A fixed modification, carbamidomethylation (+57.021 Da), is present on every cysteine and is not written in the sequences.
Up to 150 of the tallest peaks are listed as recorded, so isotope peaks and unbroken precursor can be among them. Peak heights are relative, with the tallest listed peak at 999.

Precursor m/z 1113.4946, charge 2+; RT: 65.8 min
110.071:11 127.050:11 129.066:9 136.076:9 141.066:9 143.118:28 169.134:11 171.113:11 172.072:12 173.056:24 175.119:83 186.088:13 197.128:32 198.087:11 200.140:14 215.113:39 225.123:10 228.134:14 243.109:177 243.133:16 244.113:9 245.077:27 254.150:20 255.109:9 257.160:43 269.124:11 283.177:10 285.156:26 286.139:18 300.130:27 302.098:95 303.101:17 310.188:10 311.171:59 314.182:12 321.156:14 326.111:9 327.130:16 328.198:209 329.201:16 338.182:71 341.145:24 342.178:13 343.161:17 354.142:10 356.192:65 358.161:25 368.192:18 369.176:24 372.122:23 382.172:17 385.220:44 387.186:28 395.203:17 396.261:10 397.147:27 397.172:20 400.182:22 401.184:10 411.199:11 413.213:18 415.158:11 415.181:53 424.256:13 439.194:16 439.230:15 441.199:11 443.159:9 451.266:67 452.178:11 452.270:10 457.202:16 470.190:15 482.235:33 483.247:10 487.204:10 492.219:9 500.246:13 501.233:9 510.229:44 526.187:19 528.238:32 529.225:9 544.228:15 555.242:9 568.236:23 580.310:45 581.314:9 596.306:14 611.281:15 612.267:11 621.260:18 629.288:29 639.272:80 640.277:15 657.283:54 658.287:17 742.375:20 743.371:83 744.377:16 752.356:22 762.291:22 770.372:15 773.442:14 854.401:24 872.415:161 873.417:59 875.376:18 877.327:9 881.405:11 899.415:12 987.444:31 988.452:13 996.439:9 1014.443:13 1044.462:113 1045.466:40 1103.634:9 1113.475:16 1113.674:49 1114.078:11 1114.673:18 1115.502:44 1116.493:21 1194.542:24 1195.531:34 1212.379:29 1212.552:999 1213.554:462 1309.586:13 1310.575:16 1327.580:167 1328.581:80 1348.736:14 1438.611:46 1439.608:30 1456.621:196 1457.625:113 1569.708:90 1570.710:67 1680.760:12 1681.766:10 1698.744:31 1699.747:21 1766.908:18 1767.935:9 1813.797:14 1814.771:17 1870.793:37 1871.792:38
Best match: AGGGIGDEIEDPAGDEYEIYR
Confidence: 90%
Could also be: AGGGIGDEIEDPAGDEYELYR, 5%
The sequence fits with Ile and with Leu.
Molecular formula: C95H140N24O38
Monoisotopic mass: 2224.9760 Da
Precursor mass error: -0.6 ppm
Share of listed intensity explained: 80%
Measured neutral mass: 2224.975 Da
Assignments for the first candidate:
  1212.552 y10
  1213.554 y10 isotope
  328.198 a5
  1456.621 y12
  243.109 b4
  1327.580 y11
  872.415 y6
  1457.625 y12 isotope
  1044.462 y8
  302.098 int(GDE)
  1569.708 y13
  743.371 y5
  175.119 y1
  639.272 b8-H2O
  1328.581 y11 isotope
  338.182 y2
  1570.710 y13 isotope
  451.266 y3
  356.192 b5
  873.417 y6 isotope
  657.283 b8
  415.181 int(IGDE)
  1438.611 y12-H2O
  580.310 y4
  385.220 a6
  510.229 b7-H2O
  1115.502 y9
  1045.466 y8 isotope
  215.113 a4
  1871.792 y16 isotope
  1870.793 y16
  1195.531 y10-NH3
  528.238 b7
  1698.744 y14
  987.444 y7
  1439.608 y12-H2O isotope
  629.288 a8
  143.118 int(GI-CO)
  245.077 int(DE)
  285.156 int(GGGI)
  358.161 int(DEI)
  173.056 int(GD)
  854.401 y6-H2O
  341.145 int(DPAG)
  1194.542 y10-H2O
  752.356 b9-H2O
  1699.747 y14 isotope
  742.375 a9
  413.213 b6
  286.139 int(IGD)
  395.203 b6-H2O
  303.101 int(GDE) isotope
  343.161 int(GIGD)
  658.287 b8 isotope
  744.377 y5 isotope
  329.201 a5 isotope
  243.133 int(EI)
  470.190 int(PAGDE)
  770.372 b9
  640.277 b8-H2O isotope
  321.156 y2-NH3
  228.134 int(GGI)
  186.088 b3
  988.452 y7 isotope
  500.246 a7
  1014.443 b11
  899.415 b10
  172.072 int(GGG)
  881.405 b10-H2O
  171.113 int(GI)
  452.270 y3 isotope
  487.204 int(DEIE)
  225.123 int(EI-H2O)
  244.113 b4 isotope
  129.066 b2
  581.314 y4 isotope
  136.076 immonium Y

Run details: The sample analysed here came from Homo sapiens. The sample: clinical group: histologically normal; time: adult; material: frontal cortex; extract: basic reversed-phase peptide fractionation; method: basic reversed-phase fractionation, LTQ Orbitrap Elite; fraction: 16. Protein digestion was performed with trypsin. The fragments were produced by HCD.